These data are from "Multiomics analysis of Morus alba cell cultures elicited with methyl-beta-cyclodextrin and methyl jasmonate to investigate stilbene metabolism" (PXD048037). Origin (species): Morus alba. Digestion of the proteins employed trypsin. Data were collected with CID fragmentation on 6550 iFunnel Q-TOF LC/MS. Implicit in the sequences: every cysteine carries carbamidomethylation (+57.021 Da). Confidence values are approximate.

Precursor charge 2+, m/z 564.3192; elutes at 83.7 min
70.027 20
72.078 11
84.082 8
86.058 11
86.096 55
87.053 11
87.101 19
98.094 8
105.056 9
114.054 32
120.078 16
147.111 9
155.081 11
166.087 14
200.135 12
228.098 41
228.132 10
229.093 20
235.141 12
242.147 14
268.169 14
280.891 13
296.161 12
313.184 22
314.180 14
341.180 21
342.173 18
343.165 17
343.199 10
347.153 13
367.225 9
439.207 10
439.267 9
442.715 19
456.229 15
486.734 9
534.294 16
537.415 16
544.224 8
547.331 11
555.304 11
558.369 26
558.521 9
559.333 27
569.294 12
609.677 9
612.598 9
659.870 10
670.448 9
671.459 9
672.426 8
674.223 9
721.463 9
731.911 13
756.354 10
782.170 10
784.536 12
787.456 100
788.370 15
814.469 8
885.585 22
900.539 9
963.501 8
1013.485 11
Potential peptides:
* (ac)-ANIDIEGLLK (prob. 0.99)
Formula: C50H86N12O17
Calculated mass: 1126.6234 Da
Error: +0.4 ppm
Intensity explained: 34%
Bond coverage: 6 of 9
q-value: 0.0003
Source protein: Pyruvate kinase (L484_023055, W9RLI9)
Observed mass: 1126.624 Da
Order not shown by the fragments: E6-L9
Assignments:
* 147.111 = y(1)
* 672.426 = y(6)
* 787.456 = y(7)
* 900.539 = y(8)
* 114.054 = b(1)
* 228.098 = b(2)
* 341.180 = b(3)
* 569.294 = b(5)
* 963.501 = b(9)-H2O
* 313.184 = a(3)
* 555.304 = precursor-H2O(2+)
* 84.082 = Imm-K-NH3
* 86.096 = Imm-L/I